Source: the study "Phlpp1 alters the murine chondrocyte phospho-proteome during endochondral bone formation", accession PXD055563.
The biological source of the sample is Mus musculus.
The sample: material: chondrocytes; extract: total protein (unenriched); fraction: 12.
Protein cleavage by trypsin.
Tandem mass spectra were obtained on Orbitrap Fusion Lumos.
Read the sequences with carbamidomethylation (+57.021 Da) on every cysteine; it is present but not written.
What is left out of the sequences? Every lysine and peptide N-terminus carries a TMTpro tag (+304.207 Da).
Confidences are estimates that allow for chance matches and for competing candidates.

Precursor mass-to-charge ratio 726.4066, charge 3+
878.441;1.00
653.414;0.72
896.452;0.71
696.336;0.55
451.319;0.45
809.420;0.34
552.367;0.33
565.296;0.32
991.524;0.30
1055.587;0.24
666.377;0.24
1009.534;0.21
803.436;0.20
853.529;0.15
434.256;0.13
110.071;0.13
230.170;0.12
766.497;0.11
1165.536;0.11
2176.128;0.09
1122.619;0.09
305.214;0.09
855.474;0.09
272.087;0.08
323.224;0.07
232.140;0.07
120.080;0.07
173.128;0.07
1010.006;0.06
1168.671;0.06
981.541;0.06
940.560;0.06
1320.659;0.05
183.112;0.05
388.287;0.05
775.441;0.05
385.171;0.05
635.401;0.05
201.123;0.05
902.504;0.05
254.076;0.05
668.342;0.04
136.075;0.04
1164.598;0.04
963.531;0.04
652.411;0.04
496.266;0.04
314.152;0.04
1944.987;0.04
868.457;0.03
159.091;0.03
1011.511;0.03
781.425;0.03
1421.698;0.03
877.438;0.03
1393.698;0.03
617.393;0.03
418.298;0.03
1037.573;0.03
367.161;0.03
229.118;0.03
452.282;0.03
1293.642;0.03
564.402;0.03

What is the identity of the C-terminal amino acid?
It is lysine (K).

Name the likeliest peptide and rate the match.
EMMLSIIN(deam)SSITTK (99%)

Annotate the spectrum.
878.44 → b5-H2O
653.41 → y3
896.45 → b5
696.34 → b3
451.32 → y1
809.42 → b4
552.37 → y2
565.30 → b2
991.52 → b6-H2O
1055.59 → y7
1009.53 → b6
853.53 → y5
434.26 → b1
766.50 → y4
1122.62 → b7
305.21 → cleaved tag
173.13 → internal-LS-CO
1168.67 → y8
981.54 → a6
940.56 → y6
183.11 → internal-LS-H2O
635.40 → y3-H2O
201.12 → internal-LS
668.34 → a3
868.46 → a5
781.43 → a4
1393.70 → b10-H2O
1037.57 → y7-H2O
229.12 → internal-IN(deam)

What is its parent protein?
T-complex protein 1 subunit gamma (Cct3, P80318), residues 150 to 163.

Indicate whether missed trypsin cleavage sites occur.
None present.

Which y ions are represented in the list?
y1, y2, y3, y4, y5, y6, y7 and y8.